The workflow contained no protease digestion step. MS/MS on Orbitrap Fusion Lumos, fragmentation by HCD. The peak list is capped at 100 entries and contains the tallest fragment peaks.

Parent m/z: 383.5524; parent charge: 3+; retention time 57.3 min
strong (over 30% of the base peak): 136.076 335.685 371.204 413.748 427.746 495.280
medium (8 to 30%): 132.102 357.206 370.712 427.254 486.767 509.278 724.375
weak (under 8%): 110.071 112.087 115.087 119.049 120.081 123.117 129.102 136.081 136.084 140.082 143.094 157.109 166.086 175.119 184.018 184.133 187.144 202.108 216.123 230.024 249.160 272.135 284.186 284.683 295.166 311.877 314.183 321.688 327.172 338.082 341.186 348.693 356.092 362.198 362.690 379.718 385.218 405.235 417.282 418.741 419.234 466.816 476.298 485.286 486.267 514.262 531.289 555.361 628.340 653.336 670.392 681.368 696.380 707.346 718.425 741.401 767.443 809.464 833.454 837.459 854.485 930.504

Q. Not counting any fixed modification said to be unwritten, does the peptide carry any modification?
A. Nope.

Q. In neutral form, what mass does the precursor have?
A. By the relation M = (m/z − 1.00728) × 3, M is 1147.635 Da.

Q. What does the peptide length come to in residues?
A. 9 amino acid residues.

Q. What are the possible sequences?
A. RDLERALYL, probability 0.99

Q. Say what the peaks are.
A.
| m/z | ion |
|---|---|
| 132.10 | y1 |
| 295.17 | y2 |
| 272.14 | b2 |
| 385.22 | b3 |
| 514.26 | b4 |
| 335.69 | b5^2 |
| 741.40 | b6 |
| 371.20 | b6^2 |
| 854.49 | b7 |
| 427.75 | b7^2 |
| 509.28 | b8^2 |
| 653.34 | b5-NH3 |
| 327.17 | b5-NH3^2 |
| 724.38 | b6-NH3 |
| 362.20 | b6-H2O^2 |
| 362.69 | b6-NH3^2 |
| 837.46 | b7-NH3 |
| 418.74 | b7-H2O^2 |
| 419.23 | b7-NH3^2 |
| 486.27 | a4 |
| 112.09 | imm R-NH3 |
| 136.08 | imm Y |

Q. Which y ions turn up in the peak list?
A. y1 and y2.